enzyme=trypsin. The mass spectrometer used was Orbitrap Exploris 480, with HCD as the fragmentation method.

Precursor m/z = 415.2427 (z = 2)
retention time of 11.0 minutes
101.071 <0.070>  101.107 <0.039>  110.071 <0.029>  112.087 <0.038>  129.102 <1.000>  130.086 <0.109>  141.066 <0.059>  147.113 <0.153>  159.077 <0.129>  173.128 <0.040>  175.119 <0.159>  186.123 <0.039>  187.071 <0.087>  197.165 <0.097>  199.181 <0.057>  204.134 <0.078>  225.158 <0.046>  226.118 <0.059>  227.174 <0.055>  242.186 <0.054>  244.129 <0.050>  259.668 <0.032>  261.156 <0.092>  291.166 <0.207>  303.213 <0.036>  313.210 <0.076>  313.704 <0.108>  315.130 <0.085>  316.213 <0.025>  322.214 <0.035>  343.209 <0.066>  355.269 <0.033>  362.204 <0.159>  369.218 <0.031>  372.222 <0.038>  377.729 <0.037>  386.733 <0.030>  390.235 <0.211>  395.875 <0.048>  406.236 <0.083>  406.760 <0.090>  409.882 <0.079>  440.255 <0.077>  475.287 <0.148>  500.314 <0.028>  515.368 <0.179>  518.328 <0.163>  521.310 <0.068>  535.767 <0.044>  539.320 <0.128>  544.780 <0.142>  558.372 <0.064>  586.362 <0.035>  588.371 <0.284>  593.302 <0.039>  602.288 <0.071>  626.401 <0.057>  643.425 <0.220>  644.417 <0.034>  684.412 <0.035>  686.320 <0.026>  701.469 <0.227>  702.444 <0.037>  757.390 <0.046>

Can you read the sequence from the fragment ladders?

At charge 2+, a precursor m/z of 415.2427 gives a neutral mass of 828.471 Da.

Series: y; read from: C-terminus; start: water plus a proton (19.018):
y1 147.113: +128.095 = K
y2 204.134: +57.021 = G
y3 291.166: +87.032 = S
y4 390.235: +99.069 = V
y5 518.328: +128.093 = K
MH+ minus the last y ion: 311.15 = an unresolved gap

b-ion ladder, read starting at the N-terminus, from a single proton (1.007):
b 440.255: +439.248 = an unresolved gap
b 539.320: +99.065 = V
Gap from the last b ion to MH+ - H2O: 272.15 = an unresolved gap

From these steps alone: <gap 311.15>KVSGK.

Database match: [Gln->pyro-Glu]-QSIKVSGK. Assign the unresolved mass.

311.15 Da is [Gln->pyro-Glu]-QSI, whose residues add up to 311.148.
The peptide's calculated mass is 828.471 Da.

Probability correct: 99%
Identified fragments: 101.071 is immonium Q, 101.107 is immonium K, 129.102 is y1-H2O, 130.086 is y1-NH3, 147.113 is y1, 186.123 is y2-H2O, 204.134 is y2, 226.118 is internal VSG-H2O, 244.129 is internal VSG, 259.668 is y5²⁺, 261.156 is b5-H2O²⁺, 291.166 is y3, 316.213 is y6²⁺, 372.222 is y4-H2O, 390.235 is y4, 406.236 is parent-H2O²⁺, 440.255 is b4, 500.314 is y5-H2O, 518.328 is y5, 521.310 is b5-H2O, 539.320 is b5
Apparently also in the isolation window: KLILTNK, 2+, precursor 415.28. Ions: 242.186 is b2, 355.269 is b3, 362.204 is y3, 475.287 is y4, 588.371 is y5